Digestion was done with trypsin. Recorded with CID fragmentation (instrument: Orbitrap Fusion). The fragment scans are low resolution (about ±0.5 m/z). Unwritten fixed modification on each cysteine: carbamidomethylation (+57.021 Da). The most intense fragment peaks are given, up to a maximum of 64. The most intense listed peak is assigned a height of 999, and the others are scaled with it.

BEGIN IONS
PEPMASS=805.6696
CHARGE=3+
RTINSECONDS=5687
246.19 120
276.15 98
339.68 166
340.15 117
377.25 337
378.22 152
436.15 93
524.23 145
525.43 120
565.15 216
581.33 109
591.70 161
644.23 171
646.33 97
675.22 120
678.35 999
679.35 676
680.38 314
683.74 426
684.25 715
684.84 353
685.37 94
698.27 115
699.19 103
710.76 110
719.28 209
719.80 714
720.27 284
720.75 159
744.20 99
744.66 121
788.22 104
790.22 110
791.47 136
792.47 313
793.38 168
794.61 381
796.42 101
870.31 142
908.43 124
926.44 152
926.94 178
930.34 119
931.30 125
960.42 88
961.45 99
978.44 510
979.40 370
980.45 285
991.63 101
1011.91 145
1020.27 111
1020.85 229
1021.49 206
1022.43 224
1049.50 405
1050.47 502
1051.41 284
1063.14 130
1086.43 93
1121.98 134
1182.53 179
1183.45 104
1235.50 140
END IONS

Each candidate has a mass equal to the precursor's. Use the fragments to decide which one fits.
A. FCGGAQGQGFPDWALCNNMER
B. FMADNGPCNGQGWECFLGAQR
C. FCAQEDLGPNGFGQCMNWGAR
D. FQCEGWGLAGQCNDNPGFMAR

D - FQCEGWGLAGQCNDNPGFMAR. b and y ions that find a matching peak: 2 for A, 1 for B, 3 for C and 16 for D.

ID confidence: confident
Identified fragments: 246.19 y2; 377.25 y3; 524.23 y4; 581.33 y5; 678.35 y6; 339.68 y6^2; 792.47 y7; 1021.49 y9; 684.25 y12^2; 719.80 y13^2; 276.15 b2; 436.15 b3; 565.15 b4; 978.44 b8; 1049.50 b9; 698.27 b12^2; 1020.27 b18^2; 960.42 b8-18; 961.45 b8-17; 793.38 y7 isotope; 979.40 b8 isotope